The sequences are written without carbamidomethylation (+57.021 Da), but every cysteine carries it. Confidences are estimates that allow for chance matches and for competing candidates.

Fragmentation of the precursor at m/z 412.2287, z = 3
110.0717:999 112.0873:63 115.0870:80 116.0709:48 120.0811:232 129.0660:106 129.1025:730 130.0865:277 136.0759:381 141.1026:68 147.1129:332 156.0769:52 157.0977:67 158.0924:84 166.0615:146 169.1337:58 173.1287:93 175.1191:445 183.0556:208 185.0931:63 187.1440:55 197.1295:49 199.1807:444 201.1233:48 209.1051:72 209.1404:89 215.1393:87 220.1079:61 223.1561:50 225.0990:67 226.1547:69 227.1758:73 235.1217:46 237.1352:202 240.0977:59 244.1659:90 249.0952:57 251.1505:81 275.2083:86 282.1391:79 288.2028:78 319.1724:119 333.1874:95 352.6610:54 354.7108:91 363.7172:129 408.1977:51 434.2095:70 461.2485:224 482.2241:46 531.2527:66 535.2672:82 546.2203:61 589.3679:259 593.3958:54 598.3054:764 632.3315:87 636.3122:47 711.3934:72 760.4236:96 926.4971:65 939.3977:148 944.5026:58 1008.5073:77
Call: LLTM[Oxidation]NEELKK (0.60)
Precursor neutral mass: 1233.664 Da
Marked peaks:
| m/z | ion |
|---|---|
| 129.10 | y1-18 |
| 130.09 | y1-17 |
| 147.11 | y1 |
| 199.18 | a2 |
| 227.18 | b2 |
| 275.21 | y2 |
| 760.42 | y6 |
| 944.50 | y8-64 |
| 1008.51 | y8 |

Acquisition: The study's record names Spodoptera frugiperda and Trichoplusia ni. Recorded for this sample: strain: Sf21; material: cells; extract: tryptic peptides, high pH reversed-phase prefractionated; method: MaxQuant Andromeda peak list, HCD FTMS. The proteins were cleaved with trypsin. Fragment m/z values are singly charged equivalents where a charge could be assigned, and as recorded otherwise.